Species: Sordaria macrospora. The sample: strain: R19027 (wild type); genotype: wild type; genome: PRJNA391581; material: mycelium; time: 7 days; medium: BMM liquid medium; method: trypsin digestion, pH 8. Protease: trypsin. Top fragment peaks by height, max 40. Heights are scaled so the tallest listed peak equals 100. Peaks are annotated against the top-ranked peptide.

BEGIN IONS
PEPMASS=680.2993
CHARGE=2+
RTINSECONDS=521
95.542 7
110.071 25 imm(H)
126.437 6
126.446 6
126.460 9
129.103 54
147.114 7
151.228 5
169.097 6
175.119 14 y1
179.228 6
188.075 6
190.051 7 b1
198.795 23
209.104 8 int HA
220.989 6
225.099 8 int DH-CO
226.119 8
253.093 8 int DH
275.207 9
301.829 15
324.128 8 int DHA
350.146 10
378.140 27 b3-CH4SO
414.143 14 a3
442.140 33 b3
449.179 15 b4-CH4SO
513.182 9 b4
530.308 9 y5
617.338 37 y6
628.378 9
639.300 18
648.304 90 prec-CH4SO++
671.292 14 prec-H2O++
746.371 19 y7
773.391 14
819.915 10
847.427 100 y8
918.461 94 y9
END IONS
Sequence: [+42.0106]-M[+15.9949]DHATESGAQVR (near certain)
Modifications: acetylation on the N-terminus and oxidation on M1
Formula: C53H86N18O22S
Precursor mass error: -3.3 ppm
From protein: Ribosome biogenesis protein YTM1 (YTM1, A0A8S9A3C4)
Protein's organism: Sordaria macrospora